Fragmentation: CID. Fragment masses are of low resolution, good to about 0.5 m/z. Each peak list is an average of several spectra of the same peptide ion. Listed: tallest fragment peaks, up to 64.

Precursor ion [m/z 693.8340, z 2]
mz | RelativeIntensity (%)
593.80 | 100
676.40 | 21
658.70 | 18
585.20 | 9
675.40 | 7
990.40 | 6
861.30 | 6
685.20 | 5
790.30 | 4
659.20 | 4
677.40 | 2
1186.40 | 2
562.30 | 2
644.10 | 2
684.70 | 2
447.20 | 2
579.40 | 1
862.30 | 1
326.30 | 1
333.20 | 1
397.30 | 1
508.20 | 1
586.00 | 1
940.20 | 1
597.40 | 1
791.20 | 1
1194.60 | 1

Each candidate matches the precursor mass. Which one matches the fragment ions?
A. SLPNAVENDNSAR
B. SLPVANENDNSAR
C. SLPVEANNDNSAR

SLPVEANNDNSAR, listed as C.

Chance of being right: 99%
Peak annotations: 333.20 y3; 447.20 y4; 585.20 y11-H2O++ or y11-NH3++; 593.80 y11++; 659.20 y6-NH3; 676.40 y6; 677.40 y6 13C; 790.30 y7; 791.20 y7 13C; 861.30 y8; 862.30 y8 13C; 990.40 y9; 1186.40 y11